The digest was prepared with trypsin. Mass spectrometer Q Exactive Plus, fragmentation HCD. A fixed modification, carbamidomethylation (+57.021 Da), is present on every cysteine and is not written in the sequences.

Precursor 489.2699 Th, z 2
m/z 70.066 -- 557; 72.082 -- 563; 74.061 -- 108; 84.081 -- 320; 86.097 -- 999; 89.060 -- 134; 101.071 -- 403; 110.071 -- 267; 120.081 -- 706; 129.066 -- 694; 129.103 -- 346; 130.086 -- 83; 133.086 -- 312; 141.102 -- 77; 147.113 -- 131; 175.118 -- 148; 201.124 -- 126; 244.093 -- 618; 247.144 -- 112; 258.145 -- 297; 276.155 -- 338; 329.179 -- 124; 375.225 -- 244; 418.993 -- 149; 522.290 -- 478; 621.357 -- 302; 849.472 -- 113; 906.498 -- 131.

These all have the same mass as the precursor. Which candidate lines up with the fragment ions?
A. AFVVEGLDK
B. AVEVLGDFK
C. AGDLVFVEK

C = AGDLVFVEK.

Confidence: 99%
Peak labels: {"immonium V": 72.08, "immonium K-NH3": 84.08, "immonium L/I": 86.10, "a2": 101.07, "immonium F": 120.08, "b2": 129.07, "y1-H2O": 129.10, "y1-NH3": 130.09, "y1": 147.11, "b3": 244.09, "int VF": 247.14, "y2-H2O": 258.15, "y2": 276.16, "y3": 375.23, "y4": 522.29, "y5": 621.36, "y7": 849.47, "y8": 906.50}